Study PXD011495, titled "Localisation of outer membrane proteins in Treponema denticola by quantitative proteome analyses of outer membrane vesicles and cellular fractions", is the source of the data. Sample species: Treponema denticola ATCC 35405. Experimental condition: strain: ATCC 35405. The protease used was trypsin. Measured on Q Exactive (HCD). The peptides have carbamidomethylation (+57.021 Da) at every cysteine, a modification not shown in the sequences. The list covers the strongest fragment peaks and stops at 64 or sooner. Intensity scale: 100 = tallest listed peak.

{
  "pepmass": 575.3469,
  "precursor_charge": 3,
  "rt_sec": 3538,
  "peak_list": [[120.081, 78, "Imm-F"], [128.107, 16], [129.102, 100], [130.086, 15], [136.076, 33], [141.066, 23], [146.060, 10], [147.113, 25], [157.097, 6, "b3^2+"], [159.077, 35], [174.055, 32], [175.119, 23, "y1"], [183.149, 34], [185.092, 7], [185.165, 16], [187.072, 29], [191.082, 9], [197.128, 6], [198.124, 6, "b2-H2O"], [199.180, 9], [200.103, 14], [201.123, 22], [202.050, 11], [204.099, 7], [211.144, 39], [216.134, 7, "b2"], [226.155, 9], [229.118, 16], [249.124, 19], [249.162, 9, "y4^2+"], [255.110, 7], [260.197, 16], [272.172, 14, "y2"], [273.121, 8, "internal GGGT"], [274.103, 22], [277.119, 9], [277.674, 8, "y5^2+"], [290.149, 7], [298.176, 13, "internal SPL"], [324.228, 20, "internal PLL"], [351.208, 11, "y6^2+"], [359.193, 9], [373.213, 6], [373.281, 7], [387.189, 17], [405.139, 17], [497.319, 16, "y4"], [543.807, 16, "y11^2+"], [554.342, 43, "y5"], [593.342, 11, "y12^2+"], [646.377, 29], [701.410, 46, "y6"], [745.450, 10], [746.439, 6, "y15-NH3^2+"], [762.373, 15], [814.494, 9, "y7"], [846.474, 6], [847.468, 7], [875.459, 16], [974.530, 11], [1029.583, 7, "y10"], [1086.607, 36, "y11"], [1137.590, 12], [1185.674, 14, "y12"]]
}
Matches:
* KSPLLVGGGTIFGPKPR (confidence 99%)
Molecular formula: C80H134N22O20; Mass error: +2.5 ppm; Measured neutral mass: 1723.019 Da